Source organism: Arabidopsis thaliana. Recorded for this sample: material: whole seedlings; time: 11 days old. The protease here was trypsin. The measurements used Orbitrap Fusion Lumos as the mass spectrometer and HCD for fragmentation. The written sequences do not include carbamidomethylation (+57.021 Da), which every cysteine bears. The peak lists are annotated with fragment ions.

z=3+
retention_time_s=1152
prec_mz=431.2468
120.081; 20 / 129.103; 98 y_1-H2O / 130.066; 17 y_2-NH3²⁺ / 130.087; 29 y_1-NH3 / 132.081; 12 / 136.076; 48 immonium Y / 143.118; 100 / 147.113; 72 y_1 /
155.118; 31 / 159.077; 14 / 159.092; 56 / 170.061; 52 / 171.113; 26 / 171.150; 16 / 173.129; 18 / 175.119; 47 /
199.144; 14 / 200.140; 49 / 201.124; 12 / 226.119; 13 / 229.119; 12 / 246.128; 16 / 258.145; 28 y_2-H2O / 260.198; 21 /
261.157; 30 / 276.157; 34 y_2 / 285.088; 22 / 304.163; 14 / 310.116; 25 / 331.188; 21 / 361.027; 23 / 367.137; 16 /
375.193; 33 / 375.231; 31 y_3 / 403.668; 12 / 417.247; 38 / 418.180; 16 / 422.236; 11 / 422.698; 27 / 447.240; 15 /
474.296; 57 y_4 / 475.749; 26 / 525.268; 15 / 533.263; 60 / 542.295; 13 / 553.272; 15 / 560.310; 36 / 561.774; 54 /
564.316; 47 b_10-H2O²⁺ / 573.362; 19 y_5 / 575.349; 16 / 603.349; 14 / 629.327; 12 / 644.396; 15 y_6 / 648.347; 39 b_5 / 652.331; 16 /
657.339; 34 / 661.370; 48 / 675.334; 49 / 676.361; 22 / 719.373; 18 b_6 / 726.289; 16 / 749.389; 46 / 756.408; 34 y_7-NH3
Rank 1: IKNYEAVVVEK, probability 99%
Modified residues: none
Chemical formula: C59H98N14O18
Calculated monoisotopic mass: 1290.7184 Da
Mass error: +0.2 ppm
Matched intensity: 31%
Bond coverage: 6 of 10
Probable co-eluting peptide: KAVENSPFLER/3 at m/z 430.57, with y_1 175.119, b_2 200.140, y_2 304.163, y_3 417.247, b_5 542.295, b_6 629.327, y_5 661.370